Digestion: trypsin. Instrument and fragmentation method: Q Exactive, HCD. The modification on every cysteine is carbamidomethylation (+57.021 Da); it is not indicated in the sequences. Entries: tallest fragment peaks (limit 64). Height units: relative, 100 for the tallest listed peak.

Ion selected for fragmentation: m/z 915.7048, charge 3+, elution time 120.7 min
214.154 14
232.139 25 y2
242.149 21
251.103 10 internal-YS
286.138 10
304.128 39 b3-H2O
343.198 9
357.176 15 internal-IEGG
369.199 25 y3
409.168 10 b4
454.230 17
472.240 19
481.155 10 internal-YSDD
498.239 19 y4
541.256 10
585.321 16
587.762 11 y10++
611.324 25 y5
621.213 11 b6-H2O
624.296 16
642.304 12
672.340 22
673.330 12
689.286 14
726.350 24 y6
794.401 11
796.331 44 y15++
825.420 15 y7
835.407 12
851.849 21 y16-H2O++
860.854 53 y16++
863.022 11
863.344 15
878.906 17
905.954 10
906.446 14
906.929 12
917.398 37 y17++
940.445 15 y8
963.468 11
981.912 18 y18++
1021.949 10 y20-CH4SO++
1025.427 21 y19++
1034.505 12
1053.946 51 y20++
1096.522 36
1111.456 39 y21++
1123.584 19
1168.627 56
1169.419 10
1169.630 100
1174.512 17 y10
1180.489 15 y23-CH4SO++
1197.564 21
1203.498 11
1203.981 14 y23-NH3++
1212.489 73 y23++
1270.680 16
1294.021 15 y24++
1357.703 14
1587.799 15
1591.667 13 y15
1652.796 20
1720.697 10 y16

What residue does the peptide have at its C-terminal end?
The residue is arginine (R).

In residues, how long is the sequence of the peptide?
26 residues.

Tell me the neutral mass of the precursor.
Mass (neutral) 2744.093 Da, computed as (m/z − 1.00728) × 3.

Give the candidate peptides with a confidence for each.
GTYSDDGSEIEGGSSESM[+15.9949]DVDLEHGR
Probability: 99%

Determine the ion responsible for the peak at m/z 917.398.
The ion observed at m/z 917.398 is y17++. It represents the last 17 residues (IEGGSSESMDVDLEHGR), charge 2+.